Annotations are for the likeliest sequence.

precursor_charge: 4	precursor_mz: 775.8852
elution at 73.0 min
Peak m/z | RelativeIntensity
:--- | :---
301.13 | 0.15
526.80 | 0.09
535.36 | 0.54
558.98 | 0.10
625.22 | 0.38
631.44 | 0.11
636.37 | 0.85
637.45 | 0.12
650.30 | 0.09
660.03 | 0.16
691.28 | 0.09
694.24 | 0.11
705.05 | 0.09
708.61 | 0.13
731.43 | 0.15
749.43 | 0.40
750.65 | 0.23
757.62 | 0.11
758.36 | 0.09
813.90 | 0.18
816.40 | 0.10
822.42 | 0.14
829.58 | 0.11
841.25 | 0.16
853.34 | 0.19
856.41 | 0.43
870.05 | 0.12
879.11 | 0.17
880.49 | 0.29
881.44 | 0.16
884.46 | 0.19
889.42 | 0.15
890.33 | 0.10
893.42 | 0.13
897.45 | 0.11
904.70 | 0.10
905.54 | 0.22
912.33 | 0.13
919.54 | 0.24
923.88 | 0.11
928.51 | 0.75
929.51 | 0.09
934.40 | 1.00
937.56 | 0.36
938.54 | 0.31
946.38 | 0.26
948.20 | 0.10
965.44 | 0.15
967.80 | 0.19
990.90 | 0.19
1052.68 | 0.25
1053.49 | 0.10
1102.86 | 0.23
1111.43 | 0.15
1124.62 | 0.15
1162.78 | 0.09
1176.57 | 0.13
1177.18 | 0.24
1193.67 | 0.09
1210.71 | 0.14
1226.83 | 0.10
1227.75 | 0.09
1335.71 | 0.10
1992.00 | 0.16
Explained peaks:
ion	m/z
y3	301.13
y5	535.36
y6	636.37
y7	749.43
y8	880.49
y9	937.56
y10	1052.68
y10++	526.80
y12	1210.71
y15++	757.62
y18++	893.42
b16++	889.42
b17++	946.38
b21++	1111.43
b22++	1176.57
b24+++	856.41
b26+++	934.40
y7-H2O	731.43
y9-H2O	919.54
y12-NH3	1193.67
y6 13C	637.45
y8 13C	881.44
y10 13C	1053.49
ID: RYRLPSNVDQSALSCSLSADGMLTFSGPK
Posterior probability: 99%
Close rivals: nothing close
Formula: C132H214N38O44S2; Explained intensity: 49%; Bonds covered: 11 of 28; From protein: Alpha-crystallin A chain (Cryaa, P24623); Location: 140-168; Taxon: Rattus norvegicus; Order not shown by the fragments: R1-S11, A12-S14, C15-S16, S18-A19, F25-S26, G27-K29

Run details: The sample was obtained from Rattus norvegicus. The sample: strain: Brown Norway; material: retina. Proteins were proteolysed with trypsin. Data acquired on LTQ Orbitrap Velos. MS2 resolution: low (0.5 m/z tolerance).